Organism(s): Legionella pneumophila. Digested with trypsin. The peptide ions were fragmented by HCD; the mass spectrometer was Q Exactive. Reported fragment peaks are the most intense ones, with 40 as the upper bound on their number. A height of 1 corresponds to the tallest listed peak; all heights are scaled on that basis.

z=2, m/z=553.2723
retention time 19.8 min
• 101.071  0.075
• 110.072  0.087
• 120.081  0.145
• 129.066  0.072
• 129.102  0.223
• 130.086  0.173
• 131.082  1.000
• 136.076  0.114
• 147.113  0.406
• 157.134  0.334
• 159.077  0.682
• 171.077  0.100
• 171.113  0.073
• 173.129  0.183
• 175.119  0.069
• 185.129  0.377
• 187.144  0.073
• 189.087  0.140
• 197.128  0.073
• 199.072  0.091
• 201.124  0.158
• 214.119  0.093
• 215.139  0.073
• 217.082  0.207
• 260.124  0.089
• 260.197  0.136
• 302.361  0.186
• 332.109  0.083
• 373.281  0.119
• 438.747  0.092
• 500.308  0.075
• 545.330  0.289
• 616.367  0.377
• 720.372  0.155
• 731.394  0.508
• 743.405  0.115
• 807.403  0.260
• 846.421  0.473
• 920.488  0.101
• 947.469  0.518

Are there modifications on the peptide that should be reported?
Reportable modification: yes; deamidation on N5.

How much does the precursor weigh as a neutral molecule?
Evaluating 2 × (m/z − 1.00728) gives 1104.530 Da.

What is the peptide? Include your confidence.
SATDN[Deamidated]AGDLIK (prob. 0.99)

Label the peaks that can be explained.
101.071 is internal-AG-CO, 129.066 is internal-AG, 129.102 is y1-H2O, 130.086 is y1-NH3, 131.082 is a2, 147.113 is y1, 159.077 is b2, 189.087 is internal-TD-CO, 199.072 is internal-TD-H2O, 217.082 is internal-TD, 260.124 is b3, 260.197 is y2, 332.109 is internal-TDN[Deamidated], 373.281 is y3, 545.330 is y5, 616.367 is y6, 731.394 is y7, 846.421 is y8, 947.469 is y9

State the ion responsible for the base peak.
The peak at m/z 131.082 belongs to a2, i.e. the first 2 residues (SA), charge 1+, minus CO.

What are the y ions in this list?
y1, y2, y3, y5, y6, y7, y8 and y9.

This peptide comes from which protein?
ATP synthase gamma chain (atpG, Q5ZRA0), residues 250 to 260.